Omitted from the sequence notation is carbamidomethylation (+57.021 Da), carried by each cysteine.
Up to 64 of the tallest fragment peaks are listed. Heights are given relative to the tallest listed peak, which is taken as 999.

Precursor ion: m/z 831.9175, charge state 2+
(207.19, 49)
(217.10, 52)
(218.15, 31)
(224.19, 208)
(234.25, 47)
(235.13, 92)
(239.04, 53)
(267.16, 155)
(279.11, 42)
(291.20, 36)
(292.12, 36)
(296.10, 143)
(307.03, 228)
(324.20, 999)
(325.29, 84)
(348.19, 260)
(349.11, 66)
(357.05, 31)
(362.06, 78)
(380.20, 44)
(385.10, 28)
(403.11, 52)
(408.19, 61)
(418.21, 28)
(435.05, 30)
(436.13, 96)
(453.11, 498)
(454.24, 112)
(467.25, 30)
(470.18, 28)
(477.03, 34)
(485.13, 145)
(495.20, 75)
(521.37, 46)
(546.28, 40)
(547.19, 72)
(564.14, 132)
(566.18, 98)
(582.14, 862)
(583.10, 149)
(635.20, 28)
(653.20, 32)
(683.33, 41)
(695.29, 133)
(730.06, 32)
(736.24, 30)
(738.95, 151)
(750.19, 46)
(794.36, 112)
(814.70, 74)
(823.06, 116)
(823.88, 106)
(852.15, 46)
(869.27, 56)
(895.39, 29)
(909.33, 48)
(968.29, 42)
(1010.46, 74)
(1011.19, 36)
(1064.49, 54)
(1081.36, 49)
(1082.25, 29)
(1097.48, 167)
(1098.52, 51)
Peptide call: WHELSTDVLPHGGSK
Confidence: very strong
PTMs: none | Monoisotopic mass: 1661.8162 Da | Protein: Putative phosphatase YkrA (ykrA, Q45494) | Taxon: Bacillus subtilis | Precursor neutral mass: 1661.820 Da | Residues the ladder does not order: G13-K15
Peak identities:
(207.19, 49) [?]
(217.10, 52) [y2-17]
(218.15, 31) [?]
(224.19, 208) [?]
(234.25, 47) [?]
(235.13, 92) [?]
(239.04, 53) [?]
(267.16, 155) [?]
(279.11, 42) [?]
(291.20, 36) [y3]
(292.12, 36) [?]
(296.10, 143) [a2]
(307.03, 228) [b2-17]
(324.20, 999) [b2]
(325.29, 84) [?]
(348.19, 260) [y4]
(349.11, 66) [?]
(357.05, 31) [?]
(362.06, 78) [?]
(380.20, 44) [?]
(385.10, 28) [?]
(403.11, 52) [?]
(408.19, 61) [?]
(418.21, 28) [?]
(435.05, 30) [b3-18]
(436.13, 96) [?]
(453.11, 498) [b3]
(454.24, 112) [b3+i]
(467.25, 30) [?]
(470.18, 28) [?]
(477.03, 34) [?]
(485.13, 145) [y5]
(495.20, 75) [?]
(521.37, 46) [?]
(546.28, 40) [?]
(547.19, 72) [?]
(564.14, 132) [y6-18]
(566.18, 98) [b4]
(582.14, 862) [y6]
(583.10, 149) [y6+i]
(635.20, 28) [b5-18]
(653.20, 32) [b5]
(683.33, 41) [?]
(695.29, 133) [y7]
(730.06, 32) [?]
(736.24, 30) [b6-18]
(738.95, 151) [y14^2]
(750.19, 46) [?]
(794.36, 112) [y8]
(814.70, 74) [?]
(823.06, 116) [p-18^2]
(823.88, 106) [?]
(852.15, 46) [?]
(869.27, 56) [b7]
(895.39, 29) [?]
(909.33, 48) [y9]
(968.29, 42) [b8]
(1010.46, 74) [y10]
(1011.19, 36) [?]
(1064.49, 54) [?]
(1081.36, 49) [b9]
(1082.25, 29) [b9+i]
(1097.48, 167) [y11]
(1098.52, 51) [y11+i]

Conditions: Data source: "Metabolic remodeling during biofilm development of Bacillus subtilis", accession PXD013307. Sample source (organism): Bacillus subtilis subsp. subtilis NCIB 3610 = ATCC 6051 = DSM 10. Sample details: strain: NCIB 3610; material: pellicle biofilm cells; time: 28 h. For digestion, trypsin was used. The fragments were produced by HCD. Fragment m/z values are accurate only to about 0.5.